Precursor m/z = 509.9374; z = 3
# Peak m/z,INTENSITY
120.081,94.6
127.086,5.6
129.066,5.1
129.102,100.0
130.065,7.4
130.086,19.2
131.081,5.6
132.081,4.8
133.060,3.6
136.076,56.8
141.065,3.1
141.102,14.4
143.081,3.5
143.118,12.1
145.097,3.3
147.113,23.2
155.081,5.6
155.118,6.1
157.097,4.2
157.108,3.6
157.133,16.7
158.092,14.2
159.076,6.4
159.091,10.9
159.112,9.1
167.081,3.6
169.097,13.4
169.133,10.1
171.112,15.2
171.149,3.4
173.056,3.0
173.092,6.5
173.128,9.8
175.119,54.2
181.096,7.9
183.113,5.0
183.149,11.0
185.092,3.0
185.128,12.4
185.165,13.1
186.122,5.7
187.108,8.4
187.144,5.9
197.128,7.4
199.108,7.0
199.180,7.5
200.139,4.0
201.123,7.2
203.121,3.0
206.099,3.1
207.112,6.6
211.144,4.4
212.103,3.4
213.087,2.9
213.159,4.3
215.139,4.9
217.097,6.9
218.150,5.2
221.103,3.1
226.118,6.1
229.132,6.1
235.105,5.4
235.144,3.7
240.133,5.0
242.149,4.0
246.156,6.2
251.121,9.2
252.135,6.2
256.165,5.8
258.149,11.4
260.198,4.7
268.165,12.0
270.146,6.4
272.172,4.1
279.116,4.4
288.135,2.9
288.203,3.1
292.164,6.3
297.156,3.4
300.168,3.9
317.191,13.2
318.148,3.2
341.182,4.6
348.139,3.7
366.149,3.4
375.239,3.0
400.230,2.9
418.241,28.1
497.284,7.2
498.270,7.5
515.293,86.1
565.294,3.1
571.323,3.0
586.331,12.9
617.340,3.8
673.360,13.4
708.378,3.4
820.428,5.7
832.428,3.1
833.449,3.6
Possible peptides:
  YKVSVMFSAPTAAR (prob. 0.99)
PTMs: none | Formula: C69H110N18O19S | Monoisotopic mass: 1526.7915 Da | Error: -0.8 ppm | Matched intensity: 56% | Backbone bonds with an ion: 9 of 13
Peak annotations: 120.081 is immonium F, 131.081 is SA-28 internal, 136.076 is immonium Y, 141.065 is SA-18 internal, 141.102 is AP-28 internal, 143.081 is AA internal, 145.097 is TA-28 internal, 155.081 is TA-18 internal, 157.108 is y1-18, 158.092 is y1-17, 159.076 is SA internal, 159.112 is VS-28 internal, 169.097 is AP internal, 171.112 is PT-28 internal, 173.092 is TA internal, 175.119 is y1, 181.096 is PT-18 internal, 187.108 is VS internal, 199.108 is PT internal, 229.132 is y2-17, 246.156 is y2, 251.121 is MF-28 internal, 252.135 is APT-18 internal, 258.149 is y5^2, 270.146 is APT internal, 279.116 is MF internal, 292.164 is b2, 300.168 is y3-17, 317.191 is y3, 318.148 is SVM internal, 341.182 is APTA internal, 348.139 is MFS-18 internal, 366.149 is MFS internal, 400.230 is y4-18, 418.241 is y4, 497.284 is y5-18, 498.270 is y5-17, 515.293 is y5, 586.331 is y6, 673.360 is y7, 708.378 is b6, 820.428 is y8

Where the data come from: The sample: organism: polyphosphate accumulating organism enrichment (Ca. Accumulibacter, Dechloromonas); material: extracellular polymeric substances of enrichment biomass; treatment: 13C-acetate labelling; medium: mineral medium with acetate and yeast extract; setting: anaerobic-aerobic sequencing batch reactor, end of aerobic phase; extract: alkaline EPS extraction (0.1 M NaOH, 80 °C). Digestion of the proteins employed trypsin. The fragmentation method was HCD, and the measurements were made on Q Exactive.